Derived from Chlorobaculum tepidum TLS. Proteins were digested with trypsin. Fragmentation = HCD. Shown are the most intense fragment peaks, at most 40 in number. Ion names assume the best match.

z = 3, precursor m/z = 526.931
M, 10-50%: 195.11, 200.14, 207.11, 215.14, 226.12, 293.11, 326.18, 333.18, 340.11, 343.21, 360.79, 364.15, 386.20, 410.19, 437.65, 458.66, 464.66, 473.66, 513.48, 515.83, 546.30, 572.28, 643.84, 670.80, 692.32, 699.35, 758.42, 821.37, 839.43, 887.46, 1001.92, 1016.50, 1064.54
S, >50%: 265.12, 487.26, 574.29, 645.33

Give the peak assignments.
343.21 y_3 +PAR; 487.26 y_5 +GS; 574.29 y_6 +S; 645.33 y_7 +A; 758.42 y_8 +L; 887.46 y_9 +E; 1016.50 y_10 +E; 643.84 y_13++ +AAK; 293.11 b_2 +YE; 364.15 b_3 +A; 692.32 b_6 +AKE; 821.37 b_7 +E; 326.18 y_3-NH3; 207.11 y_4-NH3++; 699.35 y_14-H2O++; 265.12 a_2; 200.14 int. AK

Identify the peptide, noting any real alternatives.
#1 YEAAKEELASGSPAR - 99%

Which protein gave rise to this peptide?
Outer membrane lipoprotein BamD-like domain-containing protein (CT0017, Q8KGF1), residues 259 to 273.

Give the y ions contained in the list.
y3, y5, y6, y7, y8, y9, y10 and y13.